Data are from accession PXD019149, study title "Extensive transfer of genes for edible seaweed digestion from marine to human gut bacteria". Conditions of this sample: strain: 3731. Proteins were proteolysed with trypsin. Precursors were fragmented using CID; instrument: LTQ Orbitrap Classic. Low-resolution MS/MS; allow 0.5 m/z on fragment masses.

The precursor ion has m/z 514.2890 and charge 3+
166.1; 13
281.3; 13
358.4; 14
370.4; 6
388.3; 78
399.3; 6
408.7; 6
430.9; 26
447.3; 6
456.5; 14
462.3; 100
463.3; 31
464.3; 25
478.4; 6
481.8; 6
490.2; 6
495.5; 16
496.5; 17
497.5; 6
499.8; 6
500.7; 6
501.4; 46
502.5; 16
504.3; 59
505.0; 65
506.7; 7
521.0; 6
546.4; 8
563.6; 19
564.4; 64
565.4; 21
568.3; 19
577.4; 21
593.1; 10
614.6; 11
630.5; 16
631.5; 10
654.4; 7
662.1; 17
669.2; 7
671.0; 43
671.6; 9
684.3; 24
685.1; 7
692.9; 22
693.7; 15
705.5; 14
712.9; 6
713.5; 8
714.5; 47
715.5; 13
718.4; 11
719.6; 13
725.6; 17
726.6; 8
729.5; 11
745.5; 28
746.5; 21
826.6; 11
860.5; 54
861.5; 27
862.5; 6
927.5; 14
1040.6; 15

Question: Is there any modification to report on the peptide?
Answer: No, nothing to report.

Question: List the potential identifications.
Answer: ISDKPIASDLIPSGK
Chance of being right: 0.99

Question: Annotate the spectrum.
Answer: y4-H2O = 370.4, y4 = 388.3, y8++ = 408.7, y10++ = 500.7, y5 = 501.4, y5 iso1 = 502.5, b10++ = 521.0, b11++ = 577.4, y6 = 614.6, b6 = 654.4, y13-H2O++ = 662.1, y13++ = 671.0, y14++ = 714.5, b7 = 725.6, b7 iso1 = 726.6, y7 = 729.5, b9 = 927.5, b10 = 1040.6

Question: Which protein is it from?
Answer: Indolepyruvate oxidoreductase (BatF92_16670, A0A679HJ15), residues 54 to 68 (shared; other genes: 1).

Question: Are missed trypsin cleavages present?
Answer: No missed cleavages.